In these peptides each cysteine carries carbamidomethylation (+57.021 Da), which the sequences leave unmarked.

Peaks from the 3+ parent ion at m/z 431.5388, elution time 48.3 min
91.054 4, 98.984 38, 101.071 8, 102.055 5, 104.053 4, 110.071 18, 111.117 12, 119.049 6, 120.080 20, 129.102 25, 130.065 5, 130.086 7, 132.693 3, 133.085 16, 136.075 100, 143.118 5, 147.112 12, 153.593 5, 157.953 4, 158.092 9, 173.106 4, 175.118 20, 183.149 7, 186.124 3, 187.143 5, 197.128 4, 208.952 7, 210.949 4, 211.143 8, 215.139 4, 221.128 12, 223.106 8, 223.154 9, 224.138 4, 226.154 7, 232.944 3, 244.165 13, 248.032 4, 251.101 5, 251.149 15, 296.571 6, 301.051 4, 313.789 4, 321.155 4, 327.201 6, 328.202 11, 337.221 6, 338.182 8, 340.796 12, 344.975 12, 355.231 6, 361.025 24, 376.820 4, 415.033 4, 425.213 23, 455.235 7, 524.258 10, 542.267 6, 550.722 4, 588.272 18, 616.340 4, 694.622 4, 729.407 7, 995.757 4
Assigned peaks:
mz,ion
110.071,imm H
120.080,imm F
136.075,imm Y
158.092,y1-NH3+
175.118,y1+
223.106,int(SY-CO)
223.154,a2+
251.101,int(SY)
251.149,b2+
321.155,y2-NH3+
338.182,y2+
425.213,y3+
455.235,b4+
524.258,b5-H2O+
542.267,b5+
588.272,y4+
Suggested sequence: HLGFSYYSYR
Est. probability: 99%
Modifications: none | Error: -3.1 ppm | Bonds covered: 7 of 9 | Protein: Fe2OG dioxygenase domain-containing protein (NITMOv2_3669, A0A0K2GGJ4) | Protein positions: 106-115 | Order not shown by the fragments: H1-L2, G3-F4

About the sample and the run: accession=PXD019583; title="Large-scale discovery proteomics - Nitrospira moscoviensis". Sample from Nitrospira moscoviensis. Experimental condition: run type: fraction series; strain: M-1; genome: NZ_CP011801.1; material: cells; medium: NOB mineral salts medium with nitrite; setting: membrane bioreactor, steady state; extract: soluble protein fraction, high pH reversed-phase fractionated; fraction: high pH fraction 4. The protein sample was treated with trypsin for digestion. Mass spectrometer used: Q Exactive.